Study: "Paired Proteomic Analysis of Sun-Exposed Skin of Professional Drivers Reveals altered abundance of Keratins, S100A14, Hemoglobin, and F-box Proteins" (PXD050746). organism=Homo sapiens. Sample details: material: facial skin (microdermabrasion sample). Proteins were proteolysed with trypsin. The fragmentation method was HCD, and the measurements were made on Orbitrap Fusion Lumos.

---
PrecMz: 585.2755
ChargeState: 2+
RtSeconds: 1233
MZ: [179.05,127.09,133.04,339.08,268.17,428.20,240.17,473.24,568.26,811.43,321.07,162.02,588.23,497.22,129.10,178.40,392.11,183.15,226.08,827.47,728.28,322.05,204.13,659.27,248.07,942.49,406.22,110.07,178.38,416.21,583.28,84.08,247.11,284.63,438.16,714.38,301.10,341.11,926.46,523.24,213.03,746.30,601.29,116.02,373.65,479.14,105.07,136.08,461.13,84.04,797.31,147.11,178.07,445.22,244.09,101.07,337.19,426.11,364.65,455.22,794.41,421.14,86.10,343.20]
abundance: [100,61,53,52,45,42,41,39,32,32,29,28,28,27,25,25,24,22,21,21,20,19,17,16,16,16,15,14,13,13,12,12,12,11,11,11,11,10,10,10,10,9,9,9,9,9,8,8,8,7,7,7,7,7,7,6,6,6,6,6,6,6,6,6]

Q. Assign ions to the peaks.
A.
m/z 147.11: y1 +K
m/z 204.13: y2 +G
m/z 416.21: y4 +PD
m/z 473.24: y5 +G
m/z 714.38: y7 +IQ
m/z 811.43: y8 +P
m/z 406.22: y8^2
m/z 926.46: y9 +D
m/z 244.09: b2 +EN
m/z 129.10: y1-H2O
m/z 455.22: y5-H2O
m/z 583.28: y6-H2O
m/z 794.41: y8-NH3
m/z 226.08: b2-H2O
m/z 341.11: b3-H2O
m/z 438.16: b4-H2O
m/z 84.04: Imm-E-H2O
m/z 84.08: Imm-K-NH3
m/z 86.10: Imm-L/I
m/z 101.07: Imm-Q

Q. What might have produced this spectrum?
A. ENDPIQGPDGK
Posterior probability: 99%